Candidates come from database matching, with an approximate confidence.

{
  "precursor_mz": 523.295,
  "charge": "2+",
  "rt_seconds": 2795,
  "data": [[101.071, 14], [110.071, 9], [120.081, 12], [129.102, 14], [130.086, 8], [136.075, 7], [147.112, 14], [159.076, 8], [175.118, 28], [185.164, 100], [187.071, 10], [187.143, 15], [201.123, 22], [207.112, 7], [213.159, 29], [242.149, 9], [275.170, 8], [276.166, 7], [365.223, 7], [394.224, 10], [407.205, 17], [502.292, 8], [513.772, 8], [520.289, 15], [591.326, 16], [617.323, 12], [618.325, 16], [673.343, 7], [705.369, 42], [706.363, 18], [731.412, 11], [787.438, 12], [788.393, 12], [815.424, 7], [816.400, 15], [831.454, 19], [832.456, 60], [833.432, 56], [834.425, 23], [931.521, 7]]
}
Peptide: VLQNALMTR
Assignment confidence: 0.99
Theoretical neutral mass: 1044.5750 Da
Cleavages seen: 7 of 8
Protein match: Thiol peroxidase (tpx, P0C6P9)
Protein positions: 65-73
Stretches of unproven order: V1-L2
Peak identities:
y1	175.118
y2	276.166
y3	407.205
y4	520.289
y5	591.326
y6	705.369
y7	833.432
b2	213.159
y7-18	815.424
y7-17	816.400
a2	185.164
internal LQ	242.149
immonium Q	101.071

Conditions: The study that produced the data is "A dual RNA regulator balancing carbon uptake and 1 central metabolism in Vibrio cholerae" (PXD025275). The biological material was derived from Vibrio cholerae O1 biovar El Tor str. N16961. Anti-FLAG co-immunoprecipitation from mid-log LB cultures; SP3 cleanup, reduction, alkylation, trypsin digestion; nanoLC on Acclaim PepMap C18 (50 cm) coupled to Q Exactive Plus; Proteome Discoverer SequestHT search. Conditions of this sample: material: cell lysate immunoprecipitate; genotype: wild type with SPA-tagged vcdP over-expression plasmid; treatment: anti-FLAG pull-down; medium: LB; time: mid-log phase. Cleavage enzyme: trypsin. Instrument used: Q Exactive Plus. Fragmentation used: HCD.